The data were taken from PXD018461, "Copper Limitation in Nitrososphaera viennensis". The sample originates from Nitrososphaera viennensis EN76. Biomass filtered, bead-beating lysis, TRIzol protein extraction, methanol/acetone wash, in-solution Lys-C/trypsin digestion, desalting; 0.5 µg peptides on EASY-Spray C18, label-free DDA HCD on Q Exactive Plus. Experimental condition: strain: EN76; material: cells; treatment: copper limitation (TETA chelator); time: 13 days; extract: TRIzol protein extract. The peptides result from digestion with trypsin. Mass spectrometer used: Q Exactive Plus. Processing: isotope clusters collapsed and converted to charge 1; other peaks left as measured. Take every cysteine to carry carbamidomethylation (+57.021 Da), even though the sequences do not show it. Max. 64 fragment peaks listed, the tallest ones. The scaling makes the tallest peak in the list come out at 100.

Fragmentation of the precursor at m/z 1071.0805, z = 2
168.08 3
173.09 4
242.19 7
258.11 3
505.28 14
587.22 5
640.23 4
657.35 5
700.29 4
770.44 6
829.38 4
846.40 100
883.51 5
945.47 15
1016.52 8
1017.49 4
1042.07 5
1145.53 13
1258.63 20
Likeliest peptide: TALKGADLLIEAVPEDMNLK, probability 90%
Elemental formula: C94H161N23O31S
Bonds covered: 9 of 19
Species: Nitrososphaera viennensis
Annotation:
  173.09 b2
  242.19 y2-H2O
  505.28 y4
  657.35 b7
  700.29 PEDMNL internal
  770.44 b8
  829.38 y7-NH3
  846.40 y7
  883.51 b9
  945.47 y8
  1016.52 y9
  1145.53 y10
  1258.63 y11